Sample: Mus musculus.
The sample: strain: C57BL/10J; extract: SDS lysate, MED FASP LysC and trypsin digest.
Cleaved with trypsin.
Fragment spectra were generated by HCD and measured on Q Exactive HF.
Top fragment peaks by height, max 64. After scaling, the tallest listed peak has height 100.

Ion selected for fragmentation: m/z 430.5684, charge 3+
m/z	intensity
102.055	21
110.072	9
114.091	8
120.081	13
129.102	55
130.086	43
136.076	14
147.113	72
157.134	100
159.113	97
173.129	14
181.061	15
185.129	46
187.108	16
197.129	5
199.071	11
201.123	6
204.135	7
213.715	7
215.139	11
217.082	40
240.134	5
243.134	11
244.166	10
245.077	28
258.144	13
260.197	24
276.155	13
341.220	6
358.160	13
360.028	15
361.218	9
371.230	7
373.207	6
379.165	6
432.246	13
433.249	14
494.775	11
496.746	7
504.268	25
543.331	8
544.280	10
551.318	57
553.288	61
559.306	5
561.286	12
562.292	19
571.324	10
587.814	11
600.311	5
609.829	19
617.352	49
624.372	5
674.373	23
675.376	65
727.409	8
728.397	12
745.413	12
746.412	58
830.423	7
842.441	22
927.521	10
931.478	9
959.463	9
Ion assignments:
m/z 147.113: y1+ +K
m/z 276.155: y2+ +E
m/z 379.165: y3+ +C
m/z 496.746: y8++
m/z 553.288: y9++ +L
m/z 609.829: y10++ +L
m/z 185.129: b2+ +AL
m/z 129.102: y1-H2O+
m/z 130.086: y1-NH3+
m/z 258.144: y2-H2O+
m/z 544.280: y9-H2O++
m/z 157.134: a2+
m/z 102.055: immonium E
Plausible peptides:
  ALLRLSQECEK: 95%
Calculated mass: 1288.6809 Da
Explained intensity: 34%
Cleavages seen: 6 of 10
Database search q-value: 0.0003
Observed mass: 1288.683 Da
Order taken from the database: R4-E8